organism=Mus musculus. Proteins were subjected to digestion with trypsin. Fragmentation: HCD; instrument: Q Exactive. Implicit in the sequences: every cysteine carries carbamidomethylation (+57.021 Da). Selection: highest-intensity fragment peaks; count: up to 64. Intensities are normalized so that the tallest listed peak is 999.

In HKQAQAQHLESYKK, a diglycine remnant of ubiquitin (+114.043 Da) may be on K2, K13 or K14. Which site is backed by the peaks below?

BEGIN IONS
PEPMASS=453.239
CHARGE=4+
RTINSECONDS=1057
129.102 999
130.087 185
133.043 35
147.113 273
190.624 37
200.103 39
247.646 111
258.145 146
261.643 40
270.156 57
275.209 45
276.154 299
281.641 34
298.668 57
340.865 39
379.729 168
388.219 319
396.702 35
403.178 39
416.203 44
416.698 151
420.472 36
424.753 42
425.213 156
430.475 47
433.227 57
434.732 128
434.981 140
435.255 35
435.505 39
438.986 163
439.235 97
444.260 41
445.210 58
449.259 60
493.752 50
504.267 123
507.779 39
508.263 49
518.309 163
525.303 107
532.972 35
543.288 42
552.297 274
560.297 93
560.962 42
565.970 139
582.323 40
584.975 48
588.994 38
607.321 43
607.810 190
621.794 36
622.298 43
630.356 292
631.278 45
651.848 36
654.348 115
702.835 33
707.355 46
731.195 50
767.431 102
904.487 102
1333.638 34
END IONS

With the modification at K2, the peptide reads HK[+114.0429]QAQAQHLESYKK. Modification at K2 explains y4+ at 525.303, y9++ at 552.297 and y5+ at 654.348; modification at K13 does not. The ion evidence from y1+ at 147.113, y9++ at 552.297 and y5+ at 654.348 matches a modified K2 and not a modification on K14.

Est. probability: 0.99
Annotation:
y1-H2O+	129.102
y9++	552.297
y1+	147.113
y10-NH3++	607.810
y1-NH3+	130.087
y5+	654.348
y4+	525.303
y6+	767.431
y7+	904.487
b3+	508.263
b5+	707.355
y2+	275.209
y10-H2O++	607.321
y9-H2O++	543.288
y8-H2O++	507.779
y11++	651.848
b4-NH3++	281.641